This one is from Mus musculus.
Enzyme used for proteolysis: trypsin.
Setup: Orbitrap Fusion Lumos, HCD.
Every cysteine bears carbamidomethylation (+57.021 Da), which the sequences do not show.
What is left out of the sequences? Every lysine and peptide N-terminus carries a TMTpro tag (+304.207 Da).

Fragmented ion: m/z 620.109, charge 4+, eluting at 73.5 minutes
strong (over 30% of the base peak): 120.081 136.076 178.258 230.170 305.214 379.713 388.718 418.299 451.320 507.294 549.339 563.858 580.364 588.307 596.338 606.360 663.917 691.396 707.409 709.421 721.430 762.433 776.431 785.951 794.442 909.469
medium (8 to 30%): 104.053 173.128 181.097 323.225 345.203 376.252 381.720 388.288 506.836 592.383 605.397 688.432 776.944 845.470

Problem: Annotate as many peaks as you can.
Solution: [(104.053, "imm. M"), (305.214, "cleaved tag"), (376.252, "b1"), (451.320, "y1"), (506.836, "y3(2+)"), (507.294, "b2"), (563.858, "y4(2+)"), (580.364, "y2"), (606.360, "b3"), (663.917, "y6(2+)"), (707.409, "b4"), (721.430, "y7(2+)"), (776.431, "b5-18"), (776.944, "y8-18(2+)"), (785.951, "y8(2+)"), (794.442, "b5")]

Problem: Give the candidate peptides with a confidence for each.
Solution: AMVTSLEDSLNKEK (0.99)